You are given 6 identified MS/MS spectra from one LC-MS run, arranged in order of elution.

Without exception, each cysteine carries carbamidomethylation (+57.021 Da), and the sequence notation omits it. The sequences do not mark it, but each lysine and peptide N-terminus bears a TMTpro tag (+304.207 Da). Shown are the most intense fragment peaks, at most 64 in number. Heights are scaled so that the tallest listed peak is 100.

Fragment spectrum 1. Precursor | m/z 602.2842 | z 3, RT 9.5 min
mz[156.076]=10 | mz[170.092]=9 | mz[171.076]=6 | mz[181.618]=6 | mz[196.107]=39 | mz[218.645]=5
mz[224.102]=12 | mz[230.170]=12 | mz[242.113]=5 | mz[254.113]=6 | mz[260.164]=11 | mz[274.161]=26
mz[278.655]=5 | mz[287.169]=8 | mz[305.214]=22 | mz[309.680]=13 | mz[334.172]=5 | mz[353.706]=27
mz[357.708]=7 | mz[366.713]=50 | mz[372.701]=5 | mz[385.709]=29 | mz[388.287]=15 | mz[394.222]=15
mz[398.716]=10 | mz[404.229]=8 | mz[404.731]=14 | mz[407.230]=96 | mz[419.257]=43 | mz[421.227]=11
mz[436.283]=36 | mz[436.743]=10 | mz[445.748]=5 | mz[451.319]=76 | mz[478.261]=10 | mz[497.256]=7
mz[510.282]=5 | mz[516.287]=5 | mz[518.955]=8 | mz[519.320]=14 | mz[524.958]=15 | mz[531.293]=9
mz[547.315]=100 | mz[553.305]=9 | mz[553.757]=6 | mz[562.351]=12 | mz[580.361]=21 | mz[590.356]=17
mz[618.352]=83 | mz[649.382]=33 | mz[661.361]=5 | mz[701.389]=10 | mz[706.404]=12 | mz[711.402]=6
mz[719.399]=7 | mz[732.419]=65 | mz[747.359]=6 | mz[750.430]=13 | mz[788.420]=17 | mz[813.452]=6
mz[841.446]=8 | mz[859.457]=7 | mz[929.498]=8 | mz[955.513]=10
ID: NQATS(ph)ATS(ph)EK
Confidence: probable, 95%
Fragment ions:
mz[156.076]=10 "?" | mz[170.092]=9 "?" | mz[171.076]=6 "?" | mz[181.618]=6 "?" | mz[196.107]=39 "?" | mz[218.645]=5 "?"
mz[224.102]=12 "?" | mz[230.170]=12 "?" | mz[242.113]=5 "?" | mz[254.113]=6 "?" | mz[260.164]=11 "?" | mz[274.161]=26 "?"
mz[278.655]=5 "?" | mz[287.169]=8 "?" | mz[305.214]=22 "whole tag" | mz[309.680]=13 "?" | mz[334.172]=5 "?" | mz[353.706]=27 "?"
mz[357.708]=7 "?" | mz[366.713]=50 "?" | mz[372.701]=5 "?" | mz[385.709]=29 "?" | mz[388.287]=15 "?" | mz[394.222]=15 "?"
mz[398.716]=10 "?" | mz[404.229]=8 "?" | mz[404.731]=14 "?" | mz[407.230]=96 "?" | mz[419.257]=43 "b1" | mz[421.227]=11 "?"
mz[436.283]=36 "?" | mz[436.743]=10 "?" | mz[445.748]=5 "?" | mz[451.319]=76 "y1" | mz[478.261]=10 "?" | mz[497.256]=7 "?"
mz[510.282]=5 "?" | mz[516.287]=5 "?" | mz[518.955]=8 "?" | mz[519.320]=14 "a2" | mz[524.958]=15 "?" | mz[531.293]=9 "?"
mz[547.315]=100 "b2" | mz[553.305]=9 "?" | mz[553.757]=6 "?" | mz[562.351]=12 "y2-H2O" | mz[580.361]=21 "y2" | mz[590.356]=17 "a3"
mz[618.352]=83 "b3" | mz[649.382]=33 "y3-H3PO4" | mz[661.361]=5 "?" | mz[701.389]=10 "b4-H2O" | mz[706.404]=12 "?" | mz[711.402]=6 "?"
mz[719.399]=7 "b4" | mz[732.419]=65 "?" | mz[747.359]=6 "y3" | mz[750.430]=13 "y4-H3PO4" | mz[788.420]=17 "b5-H3PO4" | mz[813.452]=6 "?"
mz[841.446]=8 "?" | mz[859.457]=7 "b6-H3PO4" | mz[929.498]=8 "?" | mz[955.513]=10 "?"

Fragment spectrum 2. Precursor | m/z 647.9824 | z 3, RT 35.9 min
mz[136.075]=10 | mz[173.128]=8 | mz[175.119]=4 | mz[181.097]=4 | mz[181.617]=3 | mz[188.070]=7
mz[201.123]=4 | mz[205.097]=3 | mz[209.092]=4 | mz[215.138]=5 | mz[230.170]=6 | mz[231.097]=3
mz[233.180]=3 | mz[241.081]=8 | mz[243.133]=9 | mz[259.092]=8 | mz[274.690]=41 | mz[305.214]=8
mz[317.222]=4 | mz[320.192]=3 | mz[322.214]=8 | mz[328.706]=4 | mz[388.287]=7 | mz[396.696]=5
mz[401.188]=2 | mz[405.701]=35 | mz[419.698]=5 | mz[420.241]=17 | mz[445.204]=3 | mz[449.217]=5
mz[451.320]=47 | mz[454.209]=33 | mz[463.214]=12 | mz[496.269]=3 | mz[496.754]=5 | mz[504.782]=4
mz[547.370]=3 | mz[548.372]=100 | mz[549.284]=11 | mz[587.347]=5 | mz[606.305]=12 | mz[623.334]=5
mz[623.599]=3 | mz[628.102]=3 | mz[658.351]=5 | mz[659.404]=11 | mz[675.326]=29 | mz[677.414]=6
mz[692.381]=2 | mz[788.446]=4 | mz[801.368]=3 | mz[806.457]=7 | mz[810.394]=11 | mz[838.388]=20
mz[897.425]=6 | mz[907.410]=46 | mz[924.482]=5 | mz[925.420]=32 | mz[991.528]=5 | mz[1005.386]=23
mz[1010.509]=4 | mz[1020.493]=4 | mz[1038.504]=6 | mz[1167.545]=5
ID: DEGS(ph)YSLEEPK
Confidence: confident, 99%
Fragment ions:
mz[136.075]=10 "immonium Y" | mz[173.128]=8 "int(SL-CO)" | mz[175.119]=4 "?" | mz[181.097]=4 "?" | mz[181.617]=3 "?" | mz[188.070]=7 "?"
mz[201.123]=4 "int(SL)" | mz[205.097]=3 "?" | mz[209.092]=4 "?" | mz[215.138]=5 "int(LE-CO)" | mz[230.170]=6 "?" | mz[231.097]=3 "int(EE-CO)"
mz[233.180]=3 "?" | mz[241.081]=8 "int(EE-H2O)" | mz[243.133]=9 "int(LE)" | mz[259.092]=8 "int(EE)" | mz[274.690]=41 "y2²⁺" | mz[305.214]=8 "whole tag"
mz[317.222]=4 "?" | mz[320.192]=3 "?" | mz[322.214]=8 "?" | mz[328.706]=4 "?" | mz[388.287]=7 "?" | mz[396.696]=5 "?"
mz[401.188]=2 "?" | mz[405.701]=35 "?" | mz[419.698]=5 "?" | mz[420.241]=17 "b1" | mz[445.204]=3 "?" | mz[449.217]=5 "?"
mz[451.320]=47 "y1" | mz[454.209]=33 "?" | mz[463.214]=12 "?" | mz[496.269]=3 "?" | mz[496.754]=5 "?" | mz[504.782]=4 "?"
mz[547.370]=3 "?" | mz[548.372]=100 "y2" | mz[549.284]=11 "b2" | mz[587.347]=5 "?" | mz[606.305]=12 "b3" | mz[623.334]=5 "?"
mz[623.599]=3 "?" | mz[628.102]=3 "?" | mz[658.351]=5 "?" | mz[659.404]=11 "y3-H2O" | mz[675.326]=29 "b4-H3PO4" | mz[677.414]=6 "y3"
mz[692.381]=2 "?" | mz[788.446]=4 "y4-H2O" | mz[801.368]=3 "?" | mz[806.457]=7 "y4" | mz[810.394]=11 "?" | mz[838.388]=20 "b5-H3PO4"
mz[897.425]=6 "?" | mz[907.410]=46 "?" | mz[924.482]=5 "?" | mz[925.420]=32 "b6-H3PO4" | mz[991.528]=5 "?" | mz[1005.386]=23 "b6-H2O"
mz[1010.509]=4 "?" | mz[1020.493]=4 "?" | mz[1038.504]=6 "b7-H3PO4" | mz[1167.545]=5 "b8-H3PO4"

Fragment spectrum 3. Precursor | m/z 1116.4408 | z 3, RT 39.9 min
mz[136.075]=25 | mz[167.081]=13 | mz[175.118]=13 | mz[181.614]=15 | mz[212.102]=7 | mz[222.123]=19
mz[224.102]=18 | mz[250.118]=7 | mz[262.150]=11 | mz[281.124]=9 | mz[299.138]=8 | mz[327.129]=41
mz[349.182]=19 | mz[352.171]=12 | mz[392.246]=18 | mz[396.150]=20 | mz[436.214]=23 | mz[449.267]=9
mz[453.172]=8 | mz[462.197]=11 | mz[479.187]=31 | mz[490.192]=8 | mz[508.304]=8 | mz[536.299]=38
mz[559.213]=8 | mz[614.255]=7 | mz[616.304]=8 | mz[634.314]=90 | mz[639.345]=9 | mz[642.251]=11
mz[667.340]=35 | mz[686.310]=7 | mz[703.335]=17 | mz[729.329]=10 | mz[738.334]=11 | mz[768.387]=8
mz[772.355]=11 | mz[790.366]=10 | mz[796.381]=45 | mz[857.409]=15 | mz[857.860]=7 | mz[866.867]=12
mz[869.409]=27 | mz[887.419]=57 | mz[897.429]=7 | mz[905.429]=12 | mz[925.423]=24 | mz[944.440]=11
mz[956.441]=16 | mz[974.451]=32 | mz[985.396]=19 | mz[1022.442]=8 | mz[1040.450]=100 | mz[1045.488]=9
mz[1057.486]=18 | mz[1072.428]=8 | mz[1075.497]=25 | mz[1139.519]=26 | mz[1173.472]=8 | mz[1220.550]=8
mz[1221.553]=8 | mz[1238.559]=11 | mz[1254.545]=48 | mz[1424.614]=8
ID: SGSMEEDVDTS(ph)PGGDYYTSPSS(ph)PTSSSR
Confidence: probable, 90%
Competing matches: SGSMEEDVDT(ph)SPGGDYYTSPSS(ph)PTSSSR [unlikely, 5%]
Fragment ions (first sequence):
mz[136.075]=25 "immonium Y" | mz[167.081]=13 "?" | mz[175.118]=13 "y1" | mz[181.614]=15 "?" | mz[212.102]=7 "int(PGG)" | mz[222.123]=19 "?"
mz[224.102]=18 "?" | mz[250.118]=7 "?" | mz[262.150]=11 "y2" | mz[281.124]=9 "?" | mz[299.138]=8 "?" | mz[327.129]=41 "int(PGGD)"
mz[349.182]=19 "y3" | mz[352.171]=12 "y7-H3PO4²⁺" | mz[392.246]=18 "b1" | mz[396.150]=20 "?" | mz[436.214]=23 "y4" | mz[449.267]=9 "b2"
mz[453.172]=8 "?" | mz[462.197]=11 "?" | mz[479.187]=31 "?" | mz[490.192]=8 "int(PGGDY)" | mz[508.304]=8 "a3" | mz[536.299]=38 "b3"
mz[559.213]=8 "?" | mz[614.255]=7 "?" | mz[616.304]=8 "y6-H2O" | mz[634.314]=90 "y6" | mz[639.345]=9 "a4" | mz[642.251]=11 "?"
mz[667.340]=35 "b4" | mz[686.310]=7 "?" | mz[703.335]=17 "y7-H3PO4" | mz[729.329]=10 "?" | mz[738.334]=11 "?" | mz[768.387]=8 "a5"
mz[772.355]=11 "?" | mz[790.366]=10 "y8-H3PO4" | mz[796.381]=45 "b5" | mz[857.409]=15 "?" | mz[857.860]=7 "?" | mz[866.867]=12 "?"
mz[869.409]=27 "?" | mz[887.419]=57 "y9-H3PO4" | mz[897.429]=7 "a6" | mz[905.429]=12 "?" | mz[925.423]=24 "b6" | mz[944.440]=11 "?"
mz[956.441]=16 "?" | mz[974.451]=32 "y10-H3PO4" | mz[985.396]=19 "y9" | mz[1022.442]=8 "b7-H2O" | mz[1040.450]=100 "b7" | mz[1045.488]=9 "?"
mz[1057.486]=18 "?" | mz[1072.428]=8 "y10" | mz[1075.497]=25 "y11-H3PO4" | mz[1139.519]=26 "b8" | mz[1173.472]=8 "y11" | mz[1220.550]=8 "?"
mz[1221.553]=8 "?" | mz[1238.559]=11 "y12-H3PO4" | mz[1254.545]=48 "b9" | mz[1424.614]=8 "b11-H3PO4"

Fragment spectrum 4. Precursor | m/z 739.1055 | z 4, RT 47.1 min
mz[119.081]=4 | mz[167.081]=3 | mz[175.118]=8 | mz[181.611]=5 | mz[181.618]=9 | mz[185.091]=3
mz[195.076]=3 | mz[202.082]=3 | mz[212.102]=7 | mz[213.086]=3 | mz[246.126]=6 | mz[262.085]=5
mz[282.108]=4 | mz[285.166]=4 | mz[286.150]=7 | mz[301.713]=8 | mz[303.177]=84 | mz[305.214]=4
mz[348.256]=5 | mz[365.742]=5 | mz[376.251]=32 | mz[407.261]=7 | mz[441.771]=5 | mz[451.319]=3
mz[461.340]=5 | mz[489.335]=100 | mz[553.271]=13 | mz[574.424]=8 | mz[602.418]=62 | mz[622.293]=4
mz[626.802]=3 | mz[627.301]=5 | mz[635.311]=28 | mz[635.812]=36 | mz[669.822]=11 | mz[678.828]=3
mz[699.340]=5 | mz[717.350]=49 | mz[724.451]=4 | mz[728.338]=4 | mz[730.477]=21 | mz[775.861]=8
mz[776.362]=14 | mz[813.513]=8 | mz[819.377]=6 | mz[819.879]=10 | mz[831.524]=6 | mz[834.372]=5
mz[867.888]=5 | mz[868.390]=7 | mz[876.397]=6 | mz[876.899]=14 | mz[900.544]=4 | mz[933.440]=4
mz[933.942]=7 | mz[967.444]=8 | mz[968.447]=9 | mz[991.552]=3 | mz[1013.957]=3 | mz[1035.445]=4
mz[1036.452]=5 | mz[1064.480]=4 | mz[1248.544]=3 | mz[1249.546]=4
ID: ALIQTCLNSPDS(ph)PPRSDPTTDQR
Confidence: probable, 95%
Fragment ions:
mz[119.081]=4 "?" | mz[167.081]=3 "int(SP-H2O)" | mz[175.118]=8 "y1" | mz[181.611]=5 "?" | mz[181.618]=9 "?" | mz[185.091]=3 "int(SP)"
mz[195.076]=3 "?" | mz[202.082]=3 "int(NS)" | mz[212.102]=7 "?" | mz[213.086]=3 "int(PD)" | mz[246.126]=6 "?" | mz[262.085]=5 "int(TC)"
mz[282.108]=4 "?" | mz[285.166]=4 "y2-H2O" | mz[286.150]=7 "y2-NH3" | mz[301.713]=8 "?" | mz[303.177]=84 "y2" | mz[305.214]=4 "whole tag"
mz[348.256]=5 "a1" | mz[365.742]=5 "?" | mz[376.251]=32 "b1" | mz[407.261]=7 "?" | mz[441.771]=5 "?" | mz[451.319]=3 "?"
mz[461.340]=5 "a2" | mz[489.335]=100 "b2" | mz[553.271]=13 "int(PPRSD)" | mz[574.424]=8 "a3" | mz[602.418]=62 "b3" | mz[622.293]=4 "?"
mz[626.802]=3 "y11-NH3²⁺" | mz[627.301]=5 "y11-NH3²⁺ 13C" | mz[635.311]=28 "y11²⁺" | mz[635.812]=36 "y11²⁺ 13C" | mz[669.822]=11 "y12-H3PO4²⁺" | mz[678.828]=3 "?"
mz[699.340]=5 "y6-H2O" | mz[717.350]=49 "y6" | mz[724.451]=4 "?" | mz[728.338]=4 "?" | mz[730.477]=21 "b4" | mz[775.861]=8 "y14-H3PO4²⁺"
mz[776.362]=14 "y14-H3PO4²⁺ 13C" | mz[813.513]=8 "b5-H2O" | mz[819.377]=6 "y15-H3PO4²⁺" | mz[819.879]=10 "y15-H3PO4²⁺ 13C" | mz[831.524]=6 "b5" | mz[834.372]=5 "?"
mz[867.888]=5 "?" | mz[868.390]=7 "?" | mz[876.397]=6 "y16-H3PO4²⁺" | mz[876.899]=14 "?" | mz[900.544]=4 "?" | mz[933.440]=4 "?"
mz[933.942]=7 "?" | mz[967.444]=8 "?" | mz[968.447]=9 "?" | mz[991.552]=3 "b6" | mz[1013.957]=3 "?" | mz[1035.445]=4 "?"
mz[1036.452]=5 "?" | mz[1064.480]=4 "?" | mz[1248.544]=3 "?" | mz[1249.546]=4 "?"

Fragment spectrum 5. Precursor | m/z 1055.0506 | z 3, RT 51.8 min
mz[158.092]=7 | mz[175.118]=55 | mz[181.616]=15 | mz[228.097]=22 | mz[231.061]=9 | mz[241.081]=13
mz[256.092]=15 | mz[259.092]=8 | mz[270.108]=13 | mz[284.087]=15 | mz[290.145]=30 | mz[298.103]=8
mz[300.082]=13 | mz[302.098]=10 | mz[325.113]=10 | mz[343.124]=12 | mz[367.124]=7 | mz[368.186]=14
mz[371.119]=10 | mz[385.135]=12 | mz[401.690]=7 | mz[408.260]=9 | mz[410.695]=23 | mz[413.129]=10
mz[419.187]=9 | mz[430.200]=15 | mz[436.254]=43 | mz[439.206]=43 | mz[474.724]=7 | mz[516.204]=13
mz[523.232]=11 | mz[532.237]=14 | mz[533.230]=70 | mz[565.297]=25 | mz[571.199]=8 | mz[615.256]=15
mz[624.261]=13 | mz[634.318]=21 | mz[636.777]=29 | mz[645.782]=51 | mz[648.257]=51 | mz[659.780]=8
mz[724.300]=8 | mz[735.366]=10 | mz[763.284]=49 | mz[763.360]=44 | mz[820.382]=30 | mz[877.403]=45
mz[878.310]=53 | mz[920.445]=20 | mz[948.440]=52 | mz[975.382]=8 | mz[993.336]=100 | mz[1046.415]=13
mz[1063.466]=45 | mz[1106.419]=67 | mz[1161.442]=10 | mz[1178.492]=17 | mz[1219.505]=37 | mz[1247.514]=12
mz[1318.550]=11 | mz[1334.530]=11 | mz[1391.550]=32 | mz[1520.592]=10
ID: MES(ph)EGGADDS(ph)AEEGDLLDDDDNEDR
Confidence: confident, 99%
Fragment ions:
mz[158.092]=7 "y1-NH3" | mz[175.118]=55 "y1" | mz[181.616]=15 "?" | mz[228.097]=22 "?" | mz[231.061]=9 "int(DD)" | mz[241.081]=13 "int(EE-H2O)"
mz[256.092]=15 "?" | mz[259.092]=8 "int(EE)" | mz[270.108]=13 "?" | mz[284.087]=15 "?" | mz[290.145]=30 "y2" | mz[298.103]=8 "?"
mz[300.082]=13 "?" | mz[302.098]=10 "int(ADD)" | mz[325.113]=10 "?" | mz[343.124]=12 "?" | mz[367.124]=7 "?" | mz[368.186]=14 "?"
mz[371.119]=10 "?" | mz[385.135]=12 "?" | mz[401.690]=7 "?" | mz[408.260]=9 "a1" | mz[410.695]=23 "?" | mz[413.129]=10 "?"
mz[419.187]=9 "y3" | mz[430.200]=15 "?" | mz[436.254]=43 "b1" | mz[439.206]=43 "?" | mz[474.724]=7 "?" | mz[516.204]=13 "y4-NH3"
mz[523.232]=11 "?" | mz[532.237]=14 "?" | mz[533.230]=70 "y4" | mz[565.297]=25 "b2" | mz[571.199]=8 "?" | mz[615.256]=15 "?"
mz[624.261]=13 "?" | mz[634.318]=21 "b3-H3PO4" | mz[636.777]=29 "?" | mz[645.782]=51 "?" | mz[648.257]=51 "y5" | mz[659.780]=8 "?"
mz[724.300]=8 "?" | mz[735.366]=10 "?" | mz[763.284]=49 "y6" | mz[763.360]=44 "b4-H3PO4" | mz[820.382]=30 "b5-H3PO4" | mz[877.403]=45 "b6-H3PO4"
mz[878.310]=53 "y7" | mz[920.445]=20 "?" | mz[948.440]=52 "b7-H3PO4" | mz[975.382]=8 "b6" | mz[993.336]=100 "y8" | mz[1046.415]=13 "b7"
mz[1063.466]=45 "b8-H3PO4" | mz[1106.419]=67 "y9" | mz[1161.442]=10 "b8" | mz[1178.492]=17 "b9-H3PO4" | mz[1219.505]=37 "y10" | mz[1247.514]=12 "?"
mz[1318.550]=11 "?" | mz[1334.530]=11 "y11" | mz[1391.550]=32 "y12" | mz[1520.592]=10 "y13"

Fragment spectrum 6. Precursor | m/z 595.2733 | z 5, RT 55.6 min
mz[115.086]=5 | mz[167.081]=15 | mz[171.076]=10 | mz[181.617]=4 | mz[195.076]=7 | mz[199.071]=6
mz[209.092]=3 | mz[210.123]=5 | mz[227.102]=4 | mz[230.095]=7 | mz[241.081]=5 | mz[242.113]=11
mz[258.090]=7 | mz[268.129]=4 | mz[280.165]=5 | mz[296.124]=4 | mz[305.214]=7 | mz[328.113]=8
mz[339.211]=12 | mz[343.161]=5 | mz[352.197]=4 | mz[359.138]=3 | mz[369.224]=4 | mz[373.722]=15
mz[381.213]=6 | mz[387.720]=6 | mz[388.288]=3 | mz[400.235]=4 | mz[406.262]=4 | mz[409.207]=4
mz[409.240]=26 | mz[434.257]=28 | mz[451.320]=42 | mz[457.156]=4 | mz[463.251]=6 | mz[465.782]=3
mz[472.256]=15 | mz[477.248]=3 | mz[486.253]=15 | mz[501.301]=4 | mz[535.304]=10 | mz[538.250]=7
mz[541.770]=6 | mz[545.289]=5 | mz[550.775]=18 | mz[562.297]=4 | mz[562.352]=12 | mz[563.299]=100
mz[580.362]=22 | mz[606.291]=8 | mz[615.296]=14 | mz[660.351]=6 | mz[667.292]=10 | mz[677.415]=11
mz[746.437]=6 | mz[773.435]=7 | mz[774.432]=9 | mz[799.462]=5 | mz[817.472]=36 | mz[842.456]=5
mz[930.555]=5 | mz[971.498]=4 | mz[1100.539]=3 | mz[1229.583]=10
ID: EEPLS(ph)EEEPCTSTAIAS(ph)PEK
Confidence: confident, 99%
Fragment ions:
mz[115.086]=5 "?" | mz[167.081]=15 "?" | mz[171.076]=10 "?" | mz[181.617]=4 "?" | mz[195.076]=7 "?" | mz[199.071]=6 "?"
mz[209.092]=3 "int(EP-H2O)" | mz[210.123]=5 "?" | mz[227.102]=4 "int(EP)" | mz[230.095]=7 "int(PC-CO)" | mz[241.081]=5 "?" | mz[242.113]=11 "?"
mz[258.090]=7 "int(PC)" | mz[268.129]=4 "?" | mz[280.165]=5 "?" | mz[296.124]=4 "?" | mz[305.214]=7 "whole tag" | mz[328.113]=8 "?"
mz[339.211]=12 "y3²⁺" | mz[343.161]=5 "?" | mz[352.197]=4 "?" | mz[359.138]=3 "int(PCT)" | mz[369.224]=4 "?" | mz[373.722]=15 "y4-H3PO4²⁺"
mz[381.213]=6 "?" | mz[387.720]=6 "?" | mz[388.288]=3 "?" | mz[400.235]=4 "?" | mz[406.262]=4 "a1" | mz[409.207]=4 "?"
mz[409.240]=26 "y5-H3PO4²⁺" | mz[434.257]=28 "b1" | mz[451.320]=42 "y1" | mz[457.156]=4 "?" | mz[463.251]=6 "?" | mz[465.782]=3 "y6-H3PO4²⁺"
mz[472.256]=15 "?" | mz[477.248]=3 "?" | mz[486.253]=15 "?" | mz[501.301]=4 "y7-H3PO4²⁺" | mz[535.304]=10 "a2" | mz[538.250]=7 "?"
mz[541.770]=6 "?" | mz[545.289]=5 "b2-H2O" | mz[550.775]=18 "?" | mz[562.297]=4 "?" | mz[562.352]=12 "y2-H2O" | mz[563.299]=100 "b2"
mz[580.362]=22 "y2" | mz[606.291]=8 "?" | mz[615.296]=14 "?" | mz[660.351]=6 "b3" | mz[667.292]=10 "?" | mz[677.415]=11 "y3"
mz[746.437]=6 "y4-H3PO4" | mz[773.435]=7 "b4" | mz[774.432]=9 "?" | mz[799.462]=5 "?" | mz[817.472]=36 "y5-H3PO4" | mz[842.456]=5 "b5-H3PO4"
mz[930.555]=5 "y6-H3PO4" | mz[971.498]=4 "b6-H3PO4" | mz[1100.539]=3 "b7-H3PO4" | mz[1229.583]=10 "b8-H3PO4"

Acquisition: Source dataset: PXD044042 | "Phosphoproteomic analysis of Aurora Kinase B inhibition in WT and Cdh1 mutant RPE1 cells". Origin (species): Homo sapiens. Experimental condition: strain: RPE1; material: cells; tmt mix: wild type and Cdh1 mutant, barasertib and untreated. Proteins were digested with trypsin. Tandem mass spectra were obtained on Orbitrap Eclipse by means of HCD fragmentation.